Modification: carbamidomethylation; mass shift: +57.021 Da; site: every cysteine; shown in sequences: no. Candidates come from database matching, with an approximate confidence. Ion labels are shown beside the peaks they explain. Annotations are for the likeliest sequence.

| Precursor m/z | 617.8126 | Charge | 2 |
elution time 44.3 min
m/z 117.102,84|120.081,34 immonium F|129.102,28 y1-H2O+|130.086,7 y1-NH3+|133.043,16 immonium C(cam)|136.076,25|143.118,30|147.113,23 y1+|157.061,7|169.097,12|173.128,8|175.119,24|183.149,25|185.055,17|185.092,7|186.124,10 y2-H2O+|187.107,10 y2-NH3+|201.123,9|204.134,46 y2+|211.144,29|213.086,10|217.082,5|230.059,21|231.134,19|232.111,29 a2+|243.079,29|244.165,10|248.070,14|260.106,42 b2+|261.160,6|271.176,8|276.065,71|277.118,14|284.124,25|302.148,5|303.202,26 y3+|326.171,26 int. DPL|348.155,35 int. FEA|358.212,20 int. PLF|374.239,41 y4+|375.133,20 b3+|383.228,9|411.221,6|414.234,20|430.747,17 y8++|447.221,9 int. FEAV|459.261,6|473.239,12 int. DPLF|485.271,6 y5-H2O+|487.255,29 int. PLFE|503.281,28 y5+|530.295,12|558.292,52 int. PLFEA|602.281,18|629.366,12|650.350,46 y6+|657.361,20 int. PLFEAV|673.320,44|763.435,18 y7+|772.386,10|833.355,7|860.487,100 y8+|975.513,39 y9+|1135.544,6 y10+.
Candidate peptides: {"VCDPLFEAVGK": "very high, 99%"}
Theoretical neutral mass: 1233.6064 Da | Protein's organism: Homo sapiens | Neutral mass: 1233.611 Da | Stretches of unproven order: none

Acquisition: Species: Homo sapiens. Sample conditions: clinical group: histologically normal; time: adult; material: lung; extract: basic reversed-phase peptide fractionation; method: basic reversed-phase fractionation, LTQ Orbitrap Velos; fraction: 09. The experiment used HCD for fragmentation.